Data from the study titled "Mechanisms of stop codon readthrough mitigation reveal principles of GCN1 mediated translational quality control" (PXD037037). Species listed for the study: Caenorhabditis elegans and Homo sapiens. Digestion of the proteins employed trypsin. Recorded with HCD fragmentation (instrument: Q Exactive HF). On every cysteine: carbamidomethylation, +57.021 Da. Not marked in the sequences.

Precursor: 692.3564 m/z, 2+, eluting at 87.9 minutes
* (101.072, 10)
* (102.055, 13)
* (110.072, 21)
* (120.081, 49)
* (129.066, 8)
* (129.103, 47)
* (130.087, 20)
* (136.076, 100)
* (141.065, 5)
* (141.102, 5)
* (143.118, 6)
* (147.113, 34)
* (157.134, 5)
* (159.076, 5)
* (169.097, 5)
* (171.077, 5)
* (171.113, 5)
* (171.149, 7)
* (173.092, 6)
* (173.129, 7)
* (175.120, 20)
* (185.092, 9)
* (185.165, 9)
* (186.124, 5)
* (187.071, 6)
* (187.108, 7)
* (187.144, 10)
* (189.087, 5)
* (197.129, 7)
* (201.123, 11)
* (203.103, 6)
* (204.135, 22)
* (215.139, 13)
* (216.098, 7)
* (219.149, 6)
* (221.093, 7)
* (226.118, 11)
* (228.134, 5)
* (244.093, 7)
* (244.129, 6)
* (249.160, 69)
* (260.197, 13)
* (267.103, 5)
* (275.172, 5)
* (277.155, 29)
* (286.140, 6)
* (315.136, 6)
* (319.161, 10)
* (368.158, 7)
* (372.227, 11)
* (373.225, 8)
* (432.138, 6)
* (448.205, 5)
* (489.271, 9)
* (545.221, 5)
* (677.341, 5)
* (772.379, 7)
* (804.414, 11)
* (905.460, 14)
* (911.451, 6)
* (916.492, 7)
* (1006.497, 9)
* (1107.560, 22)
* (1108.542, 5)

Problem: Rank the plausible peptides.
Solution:
* YLTTTLSDNDLK (prob. 0.99)

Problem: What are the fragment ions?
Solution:
y1 147.113
y2 260.197
y4 489.271
y7 804.414
y8 905.460
y9 1006.497
y10 1107.560
b2 277.155
y1-H2O 129.103
y1-NH3 130.087
a2 249.160
int. LS-CO 173.129
int. TT-H2O 185.092
int. LT-CO 187.144
int. LT-H2O 197.129
int. LS 201.123
int. TT 203.103
int. LT 215.139
int. SDND 432.138
imm Y 136.076

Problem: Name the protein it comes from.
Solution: CUB_2 domain-containing protein (irg-8, H2L0Q1, Caenorhabditis elegans), residues 97 to 108; it is shared, with other genes numbering 1.

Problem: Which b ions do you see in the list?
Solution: b2.